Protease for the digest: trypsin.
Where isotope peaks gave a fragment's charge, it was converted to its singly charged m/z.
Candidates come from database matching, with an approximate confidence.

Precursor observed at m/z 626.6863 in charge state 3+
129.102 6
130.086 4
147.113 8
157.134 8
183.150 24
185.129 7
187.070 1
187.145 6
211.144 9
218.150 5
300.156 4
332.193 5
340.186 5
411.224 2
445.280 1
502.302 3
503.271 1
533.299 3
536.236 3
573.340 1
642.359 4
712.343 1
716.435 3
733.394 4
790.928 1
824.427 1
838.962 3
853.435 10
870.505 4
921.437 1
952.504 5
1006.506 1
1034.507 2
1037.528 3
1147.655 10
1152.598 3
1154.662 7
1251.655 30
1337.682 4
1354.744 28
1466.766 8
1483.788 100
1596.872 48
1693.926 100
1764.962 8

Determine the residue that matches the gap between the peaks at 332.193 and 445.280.
Measured gap 113.087 versus residue mass 113.084: a match to leucine or isoleucine (L/I).

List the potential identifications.
1. IAPIEAEQRPSLAGLGQK, 99%

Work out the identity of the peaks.
y1 +K = 147.113; y3 +GQ = 332.193; y4 +L = 445.280; y5 +G = 502.302; y6 +A = 573.340; y9 +PSL = 870.505; y11 +QR = 1154.662; y12^2 +E = 642.359; y13 +A = 1354.744; y14 +E = 1483.788; y15 +I = 1596.872; y16 +P = 1693.926; y17 +A = 1764.962; b2 +IA = 185.129; y1-18 = 129.102; y1-17 = 130.086; y14-17 = 1466.766; y14-18^2 = 733.394; a2 = 157.134; int. PI-28 = 183.150; int. PI = 211.144; int. PIE = 340.186; int. APIE = 411.224

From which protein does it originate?
SFRICE_010375 (SFRICE_010375, A0A2H1VGS1, Spodoptera frugiperda), residues 694 to 711; number of other genes with the same peptide: 2.

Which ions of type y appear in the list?
y1, y3, y4, y5, y6, y9, y11, y12, y13, y14, y15, y16 and y17.

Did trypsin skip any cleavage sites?
None.

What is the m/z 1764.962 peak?
m/z 1764.962 is labelled y17, which refers to the last 17 residues (APIEAEQRPSLAGLGQK), charge 1+.